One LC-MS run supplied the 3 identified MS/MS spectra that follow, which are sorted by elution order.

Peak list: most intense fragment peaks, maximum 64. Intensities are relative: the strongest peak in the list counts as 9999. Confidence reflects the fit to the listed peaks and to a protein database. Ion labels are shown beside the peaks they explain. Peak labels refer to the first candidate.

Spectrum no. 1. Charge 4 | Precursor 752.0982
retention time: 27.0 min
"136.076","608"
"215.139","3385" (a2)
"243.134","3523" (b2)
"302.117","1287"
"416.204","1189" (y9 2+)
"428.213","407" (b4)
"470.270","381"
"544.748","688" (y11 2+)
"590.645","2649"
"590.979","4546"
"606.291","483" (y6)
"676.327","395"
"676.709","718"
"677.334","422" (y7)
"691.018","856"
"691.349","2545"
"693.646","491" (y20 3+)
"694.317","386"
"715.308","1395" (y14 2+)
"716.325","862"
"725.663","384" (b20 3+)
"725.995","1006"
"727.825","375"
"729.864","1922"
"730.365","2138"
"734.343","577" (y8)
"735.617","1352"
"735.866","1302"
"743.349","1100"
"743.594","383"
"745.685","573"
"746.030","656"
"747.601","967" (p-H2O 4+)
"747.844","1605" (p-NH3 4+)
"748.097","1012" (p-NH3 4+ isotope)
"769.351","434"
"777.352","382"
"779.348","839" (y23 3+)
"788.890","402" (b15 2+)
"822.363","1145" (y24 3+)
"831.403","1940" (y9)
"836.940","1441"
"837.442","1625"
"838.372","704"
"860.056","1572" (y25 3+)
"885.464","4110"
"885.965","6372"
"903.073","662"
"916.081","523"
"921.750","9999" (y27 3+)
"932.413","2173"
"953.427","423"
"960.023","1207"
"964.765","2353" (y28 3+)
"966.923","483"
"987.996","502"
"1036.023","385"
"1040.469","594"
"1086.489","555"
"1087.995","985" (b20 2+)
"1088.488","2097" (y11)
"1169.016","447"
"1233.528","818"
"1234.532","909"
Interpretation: LEGQLEAGEPKEGTHPEDPC[Carbamidomethyl]PGAGAAMEK
Certainty: 0.90
Other candidates: none
Share of listed intensity explained: 43%; Backbone bonds with an ion: 12 of 28; Neutral mass: 3004.364 Da

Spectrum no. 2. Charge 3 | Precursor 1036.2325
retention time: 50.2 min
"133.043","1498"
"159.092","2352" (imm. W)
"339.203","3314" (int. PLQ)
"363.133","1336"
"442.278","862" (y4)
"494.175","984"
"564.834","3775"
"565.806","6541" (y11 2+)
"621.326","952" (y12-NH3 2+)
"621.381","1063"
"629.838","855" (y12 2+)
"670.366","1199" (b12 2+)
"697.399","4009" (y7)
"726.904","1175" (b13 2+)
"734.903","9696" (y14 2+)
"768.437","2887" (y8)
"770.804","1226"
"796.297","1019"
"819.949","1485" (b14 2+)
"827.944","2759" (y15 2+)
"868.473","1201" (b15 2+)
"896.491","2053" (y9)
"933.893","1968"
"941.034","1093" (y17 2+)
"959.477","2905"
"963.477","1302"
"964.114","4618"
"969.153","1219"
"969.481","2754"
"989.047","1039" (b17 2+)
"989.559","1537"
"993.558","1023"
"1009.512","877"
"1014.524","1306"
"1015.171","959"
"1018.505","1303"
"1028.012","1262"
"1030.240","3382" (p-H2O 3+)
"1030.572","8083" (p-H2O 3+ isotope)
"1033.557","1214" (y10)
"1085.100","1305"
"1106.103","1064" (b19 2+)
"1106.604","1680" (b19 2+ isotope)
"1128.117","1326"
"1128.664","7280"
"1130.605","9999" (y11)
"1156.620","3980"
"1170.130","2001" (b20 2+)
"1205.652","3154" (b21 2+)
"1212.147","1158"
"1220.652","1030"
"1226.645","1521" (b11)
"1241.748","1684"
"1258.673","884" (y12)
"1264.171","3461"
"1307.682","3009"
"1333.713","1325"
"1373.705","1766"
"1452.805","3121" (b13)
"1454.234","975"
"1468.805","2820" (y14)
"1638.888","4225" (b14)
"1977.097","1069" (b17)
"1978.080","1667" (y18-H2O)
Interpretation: ETLSLSPVRQDLLWPLQPHQAPASPLGR
Certainty: 0.90
Other candidates: none
Share of listed intensity explained: 59%; Backbone bonds with an ion: 12 of 27; Neutral mass: 3105.676 Da

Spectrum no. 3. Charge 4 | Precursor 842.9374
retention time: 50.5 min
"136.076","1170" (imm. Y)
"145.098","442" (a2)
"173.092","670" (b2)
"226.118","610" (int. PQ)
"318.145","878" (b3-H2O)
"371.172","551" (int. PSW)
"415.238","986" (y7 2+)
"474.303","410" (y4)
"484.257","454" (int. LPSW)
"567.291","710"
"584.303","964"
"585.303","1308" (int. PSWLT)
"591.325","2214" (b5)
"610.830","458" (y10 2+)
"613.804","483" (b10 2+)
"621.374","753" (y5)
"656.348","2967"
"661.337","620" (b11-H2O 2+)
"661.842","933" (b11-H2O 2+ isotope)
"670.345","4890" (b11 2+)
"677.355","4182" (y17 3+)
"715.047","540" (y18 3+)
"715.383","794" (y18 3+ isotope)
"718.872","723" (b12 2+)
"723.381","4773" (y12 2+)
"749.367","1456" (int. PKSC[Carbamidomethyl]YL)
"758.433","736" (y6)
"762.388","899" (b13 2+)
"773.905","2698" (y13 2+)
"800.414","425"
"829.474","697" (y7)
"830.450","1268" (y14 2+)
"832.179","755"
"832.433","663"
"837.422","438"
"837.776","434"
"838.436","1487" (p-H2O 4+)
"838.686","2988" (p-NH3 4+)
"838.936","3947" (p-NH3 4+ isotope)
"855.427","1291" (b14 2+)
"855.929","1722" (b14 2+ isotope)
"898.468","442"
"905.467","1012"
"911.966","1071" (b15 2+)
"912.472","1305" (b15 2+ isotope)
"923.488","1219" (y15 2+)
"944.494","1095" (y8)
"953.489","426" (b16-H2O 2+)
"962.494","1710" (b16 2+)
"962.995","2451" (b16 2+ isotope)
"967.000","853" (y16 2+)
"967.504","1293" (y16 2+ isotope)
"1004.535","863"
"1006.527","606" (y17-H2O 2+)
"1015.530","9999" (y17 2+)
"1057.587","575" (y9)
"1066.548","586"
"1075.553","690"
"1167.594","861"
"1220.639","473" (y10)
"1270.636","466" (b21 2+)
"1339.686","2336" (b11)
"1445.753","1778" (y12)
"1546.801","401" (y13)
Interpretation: ATYVRPKSC[Carbamidomethyl]YLPSWLTPQYLDAHFLVSR
Certainty: 0.99
Other candidates: none
Share of listed intensity explained: 87%; Backbone bonds with an ion: 16 of 27; Neutral mass: 3367.720 Da

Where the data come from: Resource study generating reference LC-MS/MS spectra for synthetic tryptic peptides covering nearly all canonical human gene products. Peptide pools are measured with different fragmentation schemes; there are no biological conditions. Sample conditions: run type: standard. Fragmentation mode: HCD. Source: synthetic peptides.